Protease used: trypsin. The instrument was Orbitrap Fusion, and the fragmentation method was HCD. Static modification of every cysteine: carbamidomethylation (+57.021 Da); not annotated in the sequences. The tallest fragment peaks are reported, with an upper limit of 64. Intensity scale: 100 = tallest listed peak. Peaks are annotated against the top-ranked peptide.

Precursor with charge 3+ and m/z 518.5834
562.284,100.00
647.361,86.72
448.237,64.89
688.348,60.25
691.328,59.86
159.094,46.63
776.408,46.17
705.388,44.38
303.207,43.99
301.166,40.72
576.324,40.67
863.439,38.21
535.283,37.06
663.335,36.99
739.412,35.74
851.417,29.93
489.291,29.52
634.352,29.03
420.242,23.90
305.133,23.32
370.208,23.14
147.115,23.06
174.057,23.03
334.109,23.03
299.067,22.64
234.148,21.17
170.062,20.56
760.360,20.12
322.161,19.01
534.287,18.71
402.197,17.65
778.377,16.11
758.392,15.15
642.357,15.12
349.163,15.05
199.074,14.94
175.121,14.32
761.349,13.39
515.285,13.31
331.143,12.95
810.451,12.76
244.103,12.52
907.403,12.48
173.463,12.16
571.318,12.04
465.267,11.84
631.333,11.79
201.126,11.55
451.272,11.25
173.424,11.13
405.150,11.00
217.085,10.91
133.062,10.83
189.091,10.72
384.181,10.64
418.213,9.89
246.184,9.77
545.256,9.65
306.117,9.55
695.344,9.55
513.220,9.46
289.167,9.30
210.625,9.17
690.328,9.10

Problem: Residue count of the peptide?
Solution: It contains 14 residues.

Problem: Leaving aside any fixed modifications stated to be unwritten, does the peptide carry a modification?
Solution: No, none to report.

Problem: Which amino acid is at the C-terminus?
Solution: K (lysine).

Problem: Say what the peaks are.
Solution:
y1 147.115
immonium W 159.094
int ES-CO 189.091
int ES-H2O 199.074
int ES 217.085
y2 246.184
b3 301.166
y3 303.207
int SWG 331.143
a4 420.242
b4 448.237
y4 489.291
a5 534.287
b5-NH3 545.256
b5 562.284
y5 576.324
y6 647.361
a6 663.335
y13-H2O^2+ 690.328
b6 691.328
y7-H2O 758.392
b7-H2O 760.360
y7 776.408
y8 863.439
b8 907.403

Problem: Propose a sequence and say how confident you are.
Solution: RGSFNESEASWGVK
Estimated confidence: 99%

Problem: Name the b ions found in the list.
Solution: b3, b4, b5, b6 and b8.

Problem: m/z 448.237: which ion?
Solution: Peak at m/z 448.237, assigned b4: the first 4 residues (RGSF), charge 1+.

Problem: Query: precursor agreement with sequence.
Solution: The error is +0.9 ppm, given a calculated m/z of 518.5829.

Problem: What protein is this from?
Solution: Autotransporter beta-domain protein (HMPREF0397_2106, D5RFX1), residues 263 to 276.